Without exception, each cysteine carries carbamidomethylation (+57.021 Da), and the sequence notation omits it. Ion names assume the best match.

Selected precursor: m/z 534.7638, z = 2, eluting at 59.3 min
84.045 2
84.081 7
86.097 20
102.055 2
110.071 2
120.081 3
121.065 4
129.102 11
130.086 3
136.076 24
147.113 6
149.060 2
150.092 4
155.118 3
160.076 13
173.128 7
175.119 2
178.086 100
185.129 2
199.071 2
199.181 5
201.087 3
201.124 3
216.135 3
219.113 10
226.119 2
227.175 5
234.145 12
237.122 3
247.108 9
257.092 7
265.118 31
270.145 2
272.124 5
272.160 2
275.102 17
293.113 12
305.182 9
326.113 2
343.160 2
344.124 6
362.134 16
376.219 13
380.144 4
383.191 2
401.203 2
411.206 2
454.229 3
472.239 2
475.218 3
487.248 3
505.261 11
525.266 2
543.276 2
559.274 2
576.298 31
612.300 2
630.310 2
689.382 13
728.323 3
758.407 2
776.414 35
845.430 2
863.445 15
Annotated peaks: 147.113 (y1 +K) | 234.145 (y2 +S) | 305.182 (y3 +A) | 376.219 (y4 +A) | 505.261 (y5 +E) | 576.298 (y6 +A) | 689.382 (y7 +L) | 776.414 (y8 +S) | 863.445 (y9 +S) | 293.113 (b2 +[Acetyl]-YS) | 380.144 (b3 +S) | 129.102 (y1-H2O) | 130.086 (y1-NH3) | 216.135 (y2-H2O) | 487.248 (y5-H2O) | 559.274 (y6-NH3) | 758.407 (y8-H2O) | 845.430 (y9-H2O) | 275.102 (b2-H2O) | 362.134 (b3-H2O) | 475.218 (b4-H2O) | 178.086 (a1) | 265.118 (a2) | 173.128 (int(SL-CO)) | 185.129 (int(LA)) | 201.087 (int(AE)) | 201.124 (int(SL)) | 272.124 (int(AEA)) | 272.160 (int(SLA)) | 343.160 (int(AEAA)) | 401.203 (int(SLAE)) | 84.045 (immonium E-H2O) | 84.081 (immonium K-NH3) | 86.097 (immonium L/I) | 102.055 (immonium E) | 136.076 (immonium Y)
Potential peptides:
1) [Acetyl]-YSSLAEAASK, 0.80
2) none of these, 0.20
Neutral mass: 1067.513 Da

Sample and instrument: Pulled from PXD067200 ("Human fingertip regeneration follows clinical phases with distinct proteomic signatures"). The sample under study is from Homo sapiens. Sample details: material: wound fluid; clinical group: fingertip amputation wound; treatment: silicone finger cap. The proteins underwent trypsin digestion. Tandem mass spectra were obtained on Q Exactive HF.